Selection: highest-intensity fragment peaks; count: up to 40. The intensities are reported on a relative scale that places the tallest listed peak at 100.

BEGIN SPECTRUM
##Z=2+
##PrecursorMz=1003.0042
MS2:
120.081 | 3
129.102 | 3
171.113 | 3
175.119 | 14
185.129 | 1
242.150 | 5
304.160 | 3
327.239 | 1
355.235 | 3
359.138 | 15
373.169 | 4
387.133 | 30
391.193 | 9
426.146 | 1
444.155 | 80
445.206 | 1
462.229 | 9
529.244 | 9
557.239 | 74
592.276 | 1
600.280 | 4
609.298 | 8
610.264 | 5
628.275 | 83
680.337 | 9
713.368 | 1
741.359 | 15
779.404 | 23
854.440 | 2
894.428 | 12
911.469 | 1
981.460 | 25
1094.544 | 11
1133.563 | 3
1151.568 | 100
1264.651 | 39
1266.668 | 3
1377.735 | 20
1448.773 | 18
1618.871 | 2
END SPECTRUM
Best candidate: C[+39.9949]SGVGLALIGLSDVAFASER
Probability correct: 70%
Competing matches: -
Observed mass: 2003.994 Da
Peaks accounted for:
m/z 1151.568: y11
m/z 628.275: b7
m/z 444.155: b5
m/z 557.239: b6
m/z 1264.651: y12
m/z 387.133: b4
m/z 981.460: y9
m/z 779.404: y7
m/z 1377.735: y13
m/z 1448.773: y14
m/z 741.359: b8
m/z 359.138: a4
m/z 175.119: y1
m/z 894.428: y8
m/z 1094.544: y10
m/z 680.337: y6
m/z 529.244: a6
m/z 391.193: y3
m/z 462.229: y4
m/z 609.298: y5
m/z 242.150: internal GLA
m/z 610.264: b7-H2O
m/z 373.169: internal GLSD
m/z 600.280: a7
m/z 171.113: internal GL
m/z 355.235: internal GLAL
m/z 304.160: y2
m/z 1133.563: y11-H2O
m/z 120.081: imm F
m/z 854.440: b9
m/z 1618.871: y16
m/z 911.469: b10
m/z 592.276: y5-NH3
m/z 185.129: internal LA
m/z 426.146: b5-H2O
m/z 713.368: a8
m/z 445.206: y4-NH3

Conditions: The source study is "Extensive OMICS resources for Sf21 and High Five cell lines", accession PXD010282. Species in the dataset: Spodoptera frugiperda and Trichoplusia ni. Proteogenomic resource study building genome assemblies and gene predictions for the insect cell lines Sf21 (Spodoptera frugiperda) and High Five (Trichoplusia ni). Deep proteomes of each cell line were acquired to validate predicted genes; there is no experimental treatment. Sample details: strain: Sf21; material: cells; extract: tryptic peptides, high pH reversed-phase prefractionated; method: MaxQuant Andromeda peak list, HCD FTMS. The digest was prepared with trypsin. Fragment peaks have been charge-reduced to 1+ wherever their charge could be determined.